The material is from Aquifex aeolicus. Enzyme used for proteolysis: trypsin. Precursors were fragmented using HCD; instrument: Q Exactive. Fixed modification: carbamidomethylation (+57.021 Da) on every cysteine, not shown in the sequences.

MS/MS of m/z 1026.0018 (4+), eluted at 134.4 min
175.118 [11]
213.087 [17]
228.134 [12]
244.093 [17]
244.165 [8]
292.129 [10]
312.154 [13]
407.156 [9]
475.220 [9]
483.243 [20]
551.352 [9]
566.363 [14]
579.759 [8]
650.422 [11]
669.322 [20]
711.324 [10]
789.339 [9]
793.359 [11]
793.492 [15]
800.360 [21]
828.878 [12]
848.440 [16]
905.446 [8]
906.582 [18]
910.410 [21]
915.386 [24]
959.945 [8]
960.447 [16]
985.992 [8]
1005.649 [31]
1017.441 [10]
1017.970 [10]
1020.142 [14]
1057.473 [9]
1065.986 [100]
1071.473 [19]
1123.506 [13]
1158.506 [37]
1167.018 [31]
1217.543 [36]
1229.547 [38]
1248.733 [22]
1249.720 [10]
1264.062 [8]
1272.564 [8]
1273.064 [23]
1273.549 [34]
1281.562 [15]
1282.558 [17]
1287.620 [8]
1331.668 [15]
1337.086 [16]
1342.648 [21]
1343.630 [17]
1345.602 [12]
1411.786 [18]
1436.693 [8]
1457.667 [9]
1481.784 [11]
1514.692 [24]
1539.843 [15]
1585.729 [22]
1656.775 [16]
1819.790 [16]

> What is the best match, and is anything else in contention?
LNKPIGGILVNEYQQTSDPDVYAAGDIASGVDMWGNHR
Posterior probability: 99%

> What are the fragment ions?
ion	m/z
y1	175.118
internal DP	213.087
b2	228.134
internal NE	244.093
internal YQ	292.129
internal PDV	312.154
internal NEY	407.156
internal PDVY	475.220
y4	483.243
b11-H2O++	551.352
b5	566.363
y10++	579.759
y5	669.322
y15++	793.359
b8	793.492
y6	800.360
y16++	828.878
b9	906.582
y17++	910.410
y7	915.386
y18++	959.945
y18++ 13C	960.447
b10	1005.649
y19++	1017.441
y20-NH3++	1057.473
y20++	1065.986
y9	1071.473
y21++	1123.506
y10	1158.506
y22++	1167.018
y23++	1217.543
y11	1229.547
b12	1248.733
y24-H2O++	1272.564
y24-NH3++	1273.064
y24++	1281.562
y25-NH3++	1337.086
y12	1342.648
y25++	1345.602
b13	1411.786
b27++	1436.693
y13	1457.667
y14	1514.692
b14	1539.843
y15	1585.729
y16	1656.775
y17	1819.790

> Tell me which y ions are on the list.
y1, y4, y5, y6, y7, y9, y10, y11, y12, y13, y14, y15, y16, y17, y18, y19, y20, y21, y22, y23, y24 and y25.